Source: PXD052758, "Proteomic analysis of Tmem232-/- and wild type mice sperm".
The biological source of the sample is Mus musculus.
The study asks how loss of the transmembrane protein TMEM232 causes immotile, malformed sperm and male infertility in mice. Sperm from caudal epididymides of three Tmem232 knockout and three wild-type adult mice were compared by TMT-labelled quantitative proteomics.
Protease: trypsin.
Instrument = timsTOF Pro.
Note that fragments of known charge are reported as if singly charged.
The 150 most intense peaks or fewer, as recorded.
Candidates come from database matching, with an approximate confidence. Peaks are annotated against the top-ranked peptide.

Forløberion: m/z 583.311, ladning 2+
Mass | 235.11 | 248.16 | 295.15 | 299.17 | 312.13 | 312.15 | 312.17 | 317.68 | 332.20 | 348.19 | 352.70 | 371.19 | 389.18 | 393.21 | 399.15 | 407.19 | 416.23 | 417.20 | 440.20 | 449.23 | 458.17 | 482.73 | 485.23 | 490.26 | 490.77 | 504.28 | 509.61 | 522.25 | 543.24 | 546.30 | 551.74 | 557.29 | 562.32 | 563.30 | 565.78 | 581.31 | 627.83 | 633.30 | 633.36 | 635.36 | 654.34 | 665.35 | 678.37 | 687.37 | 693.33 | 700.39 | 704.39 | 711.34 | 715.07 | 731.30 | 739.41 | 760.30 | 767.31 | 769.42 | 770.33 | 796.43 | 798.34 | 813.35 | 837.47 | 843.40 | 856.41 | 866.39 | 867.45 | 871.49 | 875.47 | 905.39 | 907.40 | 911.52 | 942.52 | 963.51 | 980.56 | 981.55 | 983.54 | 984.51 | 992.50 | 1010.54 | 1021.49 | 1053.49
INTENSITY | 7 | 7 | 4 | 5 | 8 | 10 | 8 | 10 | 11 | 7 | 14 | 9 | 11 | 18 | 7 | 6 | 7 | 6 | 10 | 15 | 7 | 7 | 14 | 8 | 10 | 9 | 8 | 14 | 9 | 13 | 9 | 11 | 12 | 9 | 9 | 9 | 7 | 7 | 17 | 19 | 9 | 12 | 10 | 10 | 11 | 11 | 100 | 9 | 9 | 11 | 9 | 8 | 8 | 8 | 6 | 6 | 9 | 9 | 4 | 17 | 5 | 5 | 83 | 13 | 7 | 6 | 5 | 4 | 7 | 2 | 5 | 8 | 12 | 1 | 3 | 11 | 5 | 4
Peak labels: 312.17 (y2 +HR), 449.23 (y3 +H), 562.32 (y4 +L), 633.36 (y5 +A), 704.39 (y6 +A), 352.70 (y6^2), 867.45 (y7 +Y), 490.77 (y8^2 +L), 299.17 (b3 +GQL), 295.15 (y2-NH3), 687.37 (y6-NH3), 963.51 (y8-NH3), 546.30 (y9-NH3^2), 348.19 (internal LYA)
Top hit: GQLYAALHHR (confidence 99%)
Calculated mass: 1164.6152 Da | Matched intensity: 35% | Cleavages seen: 7 of 9 | Source protein: Ran-binding protein 3 (Ranbp3, Q9CT10) | Species: Mus musculus | Specificity: one end was not made by the enzyme